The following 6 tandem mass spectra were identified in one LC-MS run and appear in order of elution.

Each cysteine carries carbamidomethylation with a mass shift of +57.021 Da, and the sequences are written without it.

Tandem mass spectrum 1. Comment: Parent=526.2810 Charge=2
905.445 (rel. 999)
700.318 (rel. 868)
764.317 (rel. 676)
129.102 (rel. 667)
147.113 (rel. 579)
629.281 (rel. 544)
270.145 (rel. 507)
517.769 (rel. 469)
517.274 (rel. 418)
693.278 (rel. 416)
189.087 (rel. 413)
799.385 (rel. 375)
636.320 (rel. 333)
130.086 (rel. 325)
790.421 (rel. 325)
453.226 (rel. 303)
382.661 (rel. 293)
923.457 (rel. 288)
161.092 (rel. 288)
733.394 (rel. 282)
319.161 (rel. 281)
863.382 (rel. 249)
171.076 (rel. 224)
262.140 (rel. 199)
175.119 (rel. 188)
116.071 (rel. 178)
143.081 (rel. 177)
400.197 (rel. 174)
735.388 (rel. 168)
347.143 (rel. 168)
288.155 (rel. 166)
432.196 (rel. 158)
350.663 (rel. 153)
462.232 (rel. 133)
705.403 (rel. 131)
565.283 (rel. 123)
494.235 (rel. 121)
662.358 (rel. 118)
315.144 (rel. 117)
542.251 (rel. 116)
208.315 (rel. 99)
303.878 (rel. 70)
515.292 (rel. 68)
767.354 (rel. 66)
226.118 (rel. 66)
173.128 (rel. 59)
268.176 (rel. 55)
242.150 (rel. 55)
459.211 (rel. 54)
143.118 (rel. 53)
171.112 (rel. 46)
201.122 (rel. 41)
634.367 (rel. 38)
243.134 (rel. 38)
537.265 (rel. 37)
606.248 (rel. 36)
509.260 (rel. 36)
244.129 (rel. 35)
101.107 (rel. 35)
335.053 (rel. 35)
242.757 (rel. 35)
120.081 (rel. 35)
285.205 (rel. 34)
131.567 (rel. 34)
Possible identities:
- KRTEFAGDK, 0.99
What each peak is: 147.113 = y1 +K, 262.140 = y2 +D, 319.161 = y3 +G, 537.265 = y5 +FA, 767.354 = y7 +TE, 923.457 = y8 +R, 462.232 = y8 2+, 285.205 = b2 +KR, 515.292 = b4 +TE, 662.358 = b5 +F, 733.394 = b6 +A, 790.421 = b7 +G, 905.445 = b8 +D, 453.226 = b8 2+, 129.102 = y1-H2O, 130.086 = y1-NH3, 244.129 = y2-H2O, 268.176 = b2-NH3, 101.107 = a1, 634.367 = a5, 705.403 = a6, 517.274 = p-H2O 2+, 517.769 = p-NH3 2+, 120.081 = immonium F
Probably co-isolated: STVASM(+15.99)M(+15.99)HR [z=2] - 175.119 = y1, 189.087 = b2, 288.155 = b3, 459.211 = y3, 606.248 = y4, 693.278 = y5, 764.317 = y6, 863.382 = y7

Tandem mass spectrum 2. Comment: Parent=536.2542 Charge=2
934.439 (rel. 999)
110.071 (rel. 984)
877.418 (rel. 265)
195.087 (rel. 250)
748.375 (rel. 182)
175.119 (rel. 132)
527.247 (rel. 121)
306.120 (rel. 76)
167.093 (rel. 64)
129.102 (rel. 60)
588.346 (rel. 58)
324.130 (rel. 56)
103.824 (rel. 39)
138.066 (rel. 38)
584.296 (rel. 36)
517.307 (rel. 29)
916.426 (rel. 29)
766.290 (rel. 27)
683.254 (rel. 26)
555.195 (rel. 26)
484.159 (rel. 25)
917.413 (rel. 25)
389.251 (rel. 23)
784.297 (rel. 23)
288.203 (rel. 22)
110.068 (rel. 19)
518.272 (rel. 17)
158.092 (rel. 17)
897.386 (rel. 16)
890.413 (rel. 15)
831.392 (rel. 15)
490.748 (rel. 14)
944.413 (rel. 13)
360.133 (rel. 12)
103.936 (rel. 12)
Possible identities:
- HGECAQTIR, 0.99
What each peak is: 175.119 = y1 +R, 288.203 = y2 +I, 389.251 = y3 +T, 517.307 = y4 +Q, 588.346 = y5 +A, 748.375 = y6 +C, 877.418 = y7 +E, 934.439 = y8 +G, 195.087 = b2 +HG, 324.130 = b3 +E, 484.159 = b4 +C, 555.195 = b5 +A, 683.254 = b6 +Q, 784.297 = b7 +T, 897.386 = b8 +I, 158.092 = y1-NH3, 916.426 = y8-H2O, 917.413 = y8-NH3, 306.120 = b3-H2O, 766.290 = b7-H2O, 167.093 = a2, 527.247 = p-H2O 2+, 360.133 = int. CAQ, 110.071 = immonium H

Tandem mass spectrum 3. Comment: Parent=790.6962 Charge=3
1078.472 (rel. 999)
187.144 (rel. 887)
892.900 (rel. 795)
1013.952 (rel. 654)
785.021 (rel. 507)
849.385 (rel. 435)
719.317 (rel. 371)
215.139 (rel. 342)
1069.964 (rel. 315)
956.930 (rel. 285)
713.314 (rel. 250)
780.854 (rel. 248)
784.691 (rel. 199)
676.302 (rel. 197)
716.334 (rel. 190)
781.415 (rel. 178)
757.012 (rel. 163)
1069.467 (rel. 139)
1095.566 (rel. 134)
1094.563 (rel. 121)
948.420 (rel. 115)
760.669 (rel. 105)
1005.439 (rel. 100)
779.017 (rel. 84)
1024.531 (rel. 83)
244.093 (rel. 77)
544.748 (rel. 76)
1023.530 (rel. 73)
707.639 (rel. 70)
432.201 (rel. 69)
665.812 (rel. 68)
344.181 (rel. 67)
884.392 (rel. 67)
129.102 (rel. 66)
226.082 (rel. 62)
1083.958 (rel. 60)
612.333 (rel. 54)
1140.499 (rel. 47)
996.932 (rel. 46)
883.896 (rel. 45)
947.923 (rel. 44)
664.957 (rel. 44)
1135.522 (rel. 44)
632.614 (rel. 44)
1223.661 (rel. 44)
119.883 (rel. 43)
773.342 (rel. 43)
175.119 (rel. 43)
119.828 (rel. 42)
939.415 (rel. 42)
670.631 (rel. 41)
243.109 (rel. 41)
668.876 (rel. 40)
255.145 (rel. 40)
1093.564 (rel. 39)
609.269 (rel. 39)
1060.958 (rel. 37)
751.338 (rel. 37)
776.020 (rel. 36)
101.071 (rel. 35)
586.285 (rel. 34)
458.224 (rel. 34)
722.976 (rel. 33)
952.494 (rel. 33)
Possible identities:
- TLENQSHETLERENQECPR, 0.99
What each peak is: 175.119 = y1 +R, 432.201 = y3 +CP, 544.748 = y8 2+, 609.269 = y9 2+ +E, 665.812 = y10 2+ +L, 716.334 = y11 2+ +T, 780.854 = y12 2+ +E, 849.385 = y13 2+ +H, 892.900 = y14 2+ +S, 956.930 = y15 2+ +Q, 1013.952 = y16 2+ +N, 676.302 = y16 3+, 1078.472 = y17 2+ +E, 719.317 = y17 3+, 757.012 = y18 3+ +L, 215.139 = b2 +TL, 344.181 = b3 +E, 458.224 = b4 +N, 586.285 = b5 +Q, 939.415 = b8 +SHE, 255.145 = y2-NH3, 883.896 = y14-H2O 2+, 884.392 = y14-NH3 2+, 947.923 = y15-H2O 2+, 948.420 = y15-NH3 2+, 1005.439 = y16-NH3 2+, 1069.467 = y17-H2O 2+, 1069.964 = y17-NH3 2+, 187.144 = a2, 784.691 = p-H2O 3+, 785.021 = p-NH3 3+, 226.082 = int. EN-H2O, 243.109 = int. NQ, 244.093 = int. EN, 101.071 = immonium Q

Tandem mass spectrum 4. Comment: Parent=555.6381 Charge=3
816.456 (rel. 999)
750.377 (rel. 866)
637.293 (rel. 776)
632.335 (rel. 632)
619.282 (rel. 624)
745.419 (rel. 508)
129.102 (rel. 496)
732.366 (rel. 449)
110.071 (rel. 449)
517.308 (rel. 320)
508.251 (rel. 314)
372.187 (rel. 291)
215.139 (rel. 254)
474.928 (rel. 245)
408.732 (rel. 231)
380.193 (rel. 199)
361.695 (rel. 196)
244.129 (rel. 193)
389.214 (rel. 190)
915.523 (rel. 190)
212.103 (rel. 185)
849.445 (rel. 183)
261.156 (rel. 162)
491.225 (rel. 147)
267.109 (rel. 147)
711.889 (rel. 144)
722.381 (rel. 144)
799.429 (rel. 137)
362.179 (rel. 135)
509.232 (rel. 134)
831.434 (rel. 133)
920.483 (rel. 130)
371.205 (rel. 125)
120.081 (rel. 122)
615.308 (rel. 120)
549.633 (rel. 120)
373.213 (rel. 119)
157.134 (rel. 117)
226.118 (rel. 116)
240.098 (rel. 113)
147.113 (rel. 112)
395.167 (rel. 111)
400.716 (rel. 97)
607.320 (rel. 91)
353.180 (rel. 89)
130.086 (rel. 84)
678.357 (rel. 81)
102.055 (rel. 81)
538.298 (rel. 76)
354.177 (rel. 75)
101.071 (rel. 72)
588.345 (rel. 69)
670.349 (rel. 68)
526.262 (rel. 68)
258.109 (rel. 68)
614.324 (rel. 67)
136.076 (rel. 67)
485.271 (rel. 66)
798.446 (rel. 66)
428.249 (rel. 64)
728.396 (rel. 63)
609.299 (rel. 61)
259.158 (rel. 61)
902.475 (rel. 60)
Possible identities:
- ELHEQLVALDKQNK, 0.99
What each peak is: 147.113 = y1 +K, 261.156 = y2 +N, 389.214 = y3 +Q, 517.308 = y4 +K, 259.158 = y4 2+, 632.335 = y5 +D, 745.419 = y6 +L, 373.213 = y6 2+, 816.456 = y7 +A, 408.732 = y7 2+, 915.523 = y8 +V, 711.889 = y12 2+, 474.928 = y12 3+, 380.193 = b3 +ELH, 509.232 = b4 +E, 637.293 = b5 +Q, 750.377 = b6 +L, 849.445 = b7 +V, 920.483 = b8 +A, 129.102 = y1-H2O, 130.086 = y1-NH3, 244.129 = y2-NH3, 371.205 = y3-H2O, 372.187 = y3-NH3, 614.324 = y5-H2O, 615.308 = y5-NH3, 728.396 = y6-NH3, 798.446 = y7-H2O, 799.429 = y7-NH3, 362.179 = b3-H2O, 491.225 = b4-H2O, 619.282 = b5-H2O, 732.366 = b6-H2O, 831.434 = b7-H2O, 902.475 = b8-H2O, 102.055 = a1, 215.139 = a2, 609.299 = a5, 722.381 = a6, 549.633 = p-H2O 3+, 240.098 = int. EQ-H2O, 258.109 = int. EQ, 267.109 = int. HE, 395.167 = int. HEQ, 428.249 = int. ALDK, 485.271 = int. LDKQ, 508.251 = int. LHEQ, 101.071 = immonium Q, 110.071 = immonium H

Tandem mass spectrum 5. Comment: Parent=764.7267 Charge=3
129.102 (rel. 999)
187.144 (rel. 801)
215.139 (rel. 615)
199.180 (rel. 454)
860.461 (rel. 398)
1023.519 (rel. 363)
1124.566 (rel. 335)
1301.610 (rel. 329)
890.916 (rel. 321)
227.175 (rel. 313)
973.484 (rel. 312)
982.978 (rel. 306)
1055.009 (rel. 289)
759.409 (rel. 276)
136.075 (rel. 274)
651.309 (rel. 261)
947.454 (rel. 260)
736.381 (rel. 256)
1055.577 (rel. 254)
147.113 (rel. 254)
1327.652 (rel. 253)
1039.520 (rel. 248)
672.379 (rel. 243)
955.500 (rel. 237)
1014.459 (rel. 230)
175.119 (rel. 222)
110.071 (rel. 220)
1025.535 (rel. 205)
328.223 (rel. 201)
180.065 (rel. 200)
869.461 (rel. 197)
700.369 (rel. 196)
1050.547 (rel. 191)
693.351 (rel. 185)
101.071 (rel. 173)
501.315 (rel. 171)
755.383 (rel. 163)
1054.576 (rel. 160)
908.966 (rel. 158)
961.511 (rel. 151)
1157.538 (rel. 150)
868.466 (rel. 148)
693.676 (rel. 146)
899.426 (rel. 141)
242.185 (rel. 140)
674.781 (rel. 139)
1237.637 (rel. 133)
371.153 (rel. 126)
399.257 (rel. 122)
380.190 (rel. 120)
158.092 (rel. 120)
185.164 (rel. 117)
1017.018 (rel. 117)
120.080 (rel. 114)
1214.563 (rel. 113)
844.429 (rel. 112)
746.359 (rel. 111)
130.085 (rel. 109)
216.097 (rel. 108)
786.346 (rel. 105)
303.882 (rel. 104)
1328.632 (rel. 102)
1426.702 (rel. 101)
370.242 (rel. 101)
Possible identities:
- TLLALGCHVGISDEHAEDKVK, 0.90
What each peak is: 147.113 = y1 +K, 1157.538 = y10, 1327.652 = y12 +GI, 1426.702 = y13 +V, 890.916 = y16 2+ +GCH, 947.454 = y17 2+ +L, 982.978 = y18 2+ +A, 1039.520 = y19 2+ +L, 693.351 = y19 3+, 215.139 = b2 +TL, 328.223 = b3 +L, 399.257 = b4 +A, 129.102 = y1-H2O, 130.085 = y1-NH3, 187.144 = a2, 110.071 = immonium H

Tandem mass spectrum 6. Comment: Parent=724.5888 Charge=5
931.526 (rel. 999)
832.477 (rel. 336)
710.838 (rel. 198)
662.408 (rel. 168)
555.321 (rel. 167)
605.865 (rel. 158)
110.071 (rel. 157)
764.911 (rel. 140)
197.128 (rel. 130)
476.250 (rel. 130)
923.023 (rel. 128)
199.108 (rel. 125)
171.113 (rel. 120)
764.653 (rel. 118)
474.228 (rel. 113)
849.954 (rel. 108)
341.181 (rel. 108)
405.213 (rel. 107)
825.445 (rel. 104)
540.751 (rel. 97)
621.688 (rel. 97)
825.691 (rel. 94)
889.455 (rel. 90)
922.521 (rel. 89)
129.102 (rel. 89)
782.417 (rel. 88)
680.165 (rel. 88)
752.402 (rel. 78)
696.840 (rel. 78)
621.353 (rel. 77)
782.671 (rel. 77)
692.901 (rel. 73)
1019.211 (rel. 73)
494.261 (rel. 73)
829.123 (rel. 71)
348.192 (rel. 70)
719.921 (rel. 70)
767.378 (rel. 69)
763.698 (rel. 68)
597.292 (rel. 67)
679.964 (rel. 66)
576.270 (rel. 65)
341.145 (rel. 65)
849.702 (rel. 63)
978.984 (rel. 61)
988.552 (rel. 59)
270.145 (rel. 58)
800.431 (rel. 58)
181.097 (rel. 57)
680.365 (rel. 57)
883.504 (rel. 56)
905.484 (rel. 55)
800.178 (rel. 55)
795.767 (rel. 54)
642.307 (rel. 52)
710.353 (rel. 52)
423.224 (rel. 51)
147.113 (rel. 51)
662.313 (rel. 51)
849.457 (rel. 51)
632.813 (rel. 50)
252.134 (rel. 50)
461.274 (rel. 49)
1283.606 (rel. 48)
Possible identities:
- (-17.03)-QLPTAAPDKTEVTGDHIPTPQDLPQRKPSLVASK, 0.90
What each peak is: 147.113 = y1 +K, 605.865 = y11 2+, 662.408 = y12 2+ +L, 719.921 = y13 2+ +D, 832.477 = y15 2+ +PQ, 555.321 = y15 3+, 931.526 = y17 2+ +PT, 621.353 = y17 3+, 795.767 = y22 3+, 423.224 = b4, 494.261 = b5 +A, 129.102 = y1-H2O, 922.521 = y17-H2O 2+, 405.213 = b4-H2O, 476.250 = b5-H2O, 197.128 = a2, 905.484 = p 4+, 171.113 = int. VA, 181.097 = int. PT-H2O, 199.108 = int. PT, 252.134 = int. PTA-H2O, 270.145 = int. PTA, 341.145 = int. PQD, 341.181 = int. PDK, 110.071 = immonium H, 621.688 = y17 3+ 13C, 923.023 = y17-H2O 2+ 13C

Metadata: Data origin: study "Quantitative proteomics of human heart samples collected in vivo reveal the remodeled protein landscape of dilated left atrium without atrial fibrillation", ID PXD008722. The sample analysed here came from Homo sapiens. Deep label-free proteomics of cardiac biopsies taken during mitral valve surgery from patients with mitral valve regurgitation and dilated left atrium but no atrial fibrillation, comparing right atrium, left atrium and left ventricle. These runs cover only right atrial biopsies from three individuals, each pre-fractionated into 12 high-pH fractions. Conditions of this sample: material: right atrium biopsy; clinical group: mitral valve regurgitation; fraction: 7. Digestion enzyme: trypsin. Fragment spectra were generated by HCD and measured on Q Exactive.